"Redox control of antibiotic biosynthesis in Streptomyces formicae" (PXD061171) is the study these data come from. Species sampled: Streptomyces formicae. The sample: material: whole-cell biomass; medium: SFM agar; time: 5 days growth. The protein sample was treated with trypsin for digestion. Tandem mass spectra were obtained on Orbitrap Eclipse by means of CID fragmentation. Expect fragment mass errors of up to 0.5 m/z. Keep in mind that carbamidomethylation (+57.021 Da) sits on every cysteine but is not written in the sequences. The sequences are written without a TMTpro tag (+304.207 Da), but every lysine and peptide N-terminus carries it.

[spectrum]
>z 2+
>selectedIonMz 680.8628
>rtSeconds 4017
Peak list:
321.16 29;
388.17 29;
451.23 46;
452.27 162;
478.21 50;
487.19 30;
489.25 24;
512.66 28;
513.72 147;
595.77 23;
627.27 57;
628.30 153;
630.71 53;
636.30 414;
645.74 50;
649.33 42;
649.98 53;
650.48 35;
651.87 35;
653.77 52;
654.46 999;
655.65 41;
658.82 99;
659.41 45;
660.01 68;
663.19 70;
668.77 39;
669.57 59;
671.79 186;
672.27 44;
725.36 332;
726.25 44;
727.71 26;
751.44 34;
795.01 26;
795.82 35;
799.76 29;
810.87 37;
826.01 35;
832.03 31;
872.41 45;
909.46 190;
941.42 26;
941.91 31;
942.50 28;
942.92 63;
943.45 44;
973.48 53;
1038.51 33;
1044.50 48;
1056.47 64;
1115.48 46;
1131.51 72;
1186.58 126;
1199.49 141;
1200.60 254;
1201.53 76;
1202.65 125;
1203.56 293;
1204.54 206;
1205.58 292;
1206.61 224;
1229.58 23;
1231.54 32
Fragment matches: 388.17 -> y4; 452.27 -> b1; 489.25 -> y5; 636.30 -> y6; 671.79 -> parent-H2O^2; 725.36 -> b4; 726.25 -> b4 M+1; 751.44 -> y7; 872.41 -> b5; 909.46 -> y9; 973.48 -> b6; 1044.50 -> b7; 1115.48 -> b8; 1186.58 -> b9
Matches:
1. FGTDFTAAAR: 99%
Molecular formula: C55[13C]7H94N14[15N]2O18; Calculated monoisotopic mass: 1359.7108 Da; Precursor mass error: +0.2 ppm; Bond coverage: 8 of 9; Source protein: Chaperone protein ClpB (clpB, A0A291QCB4); Precursor neutral mass: 1359.711 Da